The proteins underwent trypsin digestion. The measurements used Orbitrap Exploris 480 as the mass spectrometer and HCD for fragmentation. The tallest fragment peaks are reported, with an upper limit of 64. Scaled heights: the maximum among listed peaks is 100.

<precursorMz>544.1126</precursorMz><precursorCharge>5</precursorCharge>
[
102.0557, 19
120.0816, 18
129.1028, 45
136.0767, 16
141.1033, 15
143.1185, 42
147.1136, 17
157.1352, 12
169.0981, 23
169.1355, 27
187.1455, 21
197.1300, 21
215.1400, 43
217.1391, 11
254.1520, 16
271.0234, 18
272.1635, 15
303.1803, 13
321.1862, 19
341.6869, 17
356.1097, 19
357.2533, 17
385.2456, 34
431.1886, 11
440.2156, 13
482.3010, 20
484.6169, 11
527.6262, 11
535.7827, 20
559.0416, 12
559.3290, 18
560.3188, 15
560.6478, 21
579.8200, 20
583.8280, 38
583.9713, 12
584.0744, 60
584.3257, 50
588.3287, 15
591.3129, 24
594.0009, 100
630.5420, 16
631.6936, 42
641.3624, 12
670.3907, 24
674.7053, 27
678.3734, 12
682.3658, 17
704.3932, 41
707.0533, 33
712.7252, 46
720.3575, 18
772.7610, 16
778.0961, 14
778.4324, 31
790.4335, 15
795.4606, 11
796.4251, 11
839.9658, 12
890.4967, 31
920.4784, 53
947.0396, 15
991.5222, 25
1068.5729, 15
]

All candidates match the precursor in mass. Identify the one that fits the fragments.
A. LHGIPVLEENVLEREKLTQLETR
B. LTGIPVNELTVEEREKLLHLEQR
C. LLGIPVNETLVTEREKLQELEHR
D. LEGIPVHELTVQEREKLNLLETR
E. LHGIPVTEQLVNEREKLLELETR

B

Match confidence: fairly high, 90%
Annotation: 303.1803 (y2+ +QR), 682.3658 (y5+ +HLE), 341.6869 (y5++), 795.4606 (y6+ +L), 790.4335 (y12++), 839.9658 (y13++ +V), 560.3188 (y13+++), 890.4967 (y14++ +T), 594.0009 (y14+++), 947.0396 (y15++ +L), 631.6936 (y15+++), 674.7053 (y16+++ +E), 1068.5729 (y17++ +N), 712.7252 (y17+++), 778.0961 (y19+++ +PV), 215.1400 (b2+ +LT), 272.1635 (b3+ +G), 385.2456 (b4+ +I), 482.3010 (b5+ +P), 641.3624 (b17+++), 778.4324 (y6-NH3+), 197.1300 (b2-H2O+), 254.1520 (b3-H2O+), 678.3734 (b7-NH3+), 187.1455 (a2+), 357.2533 (a4+), 440.2156 (PVNE internal), 102.0557 (immonium E), 560.6478 (y13+++ isotope)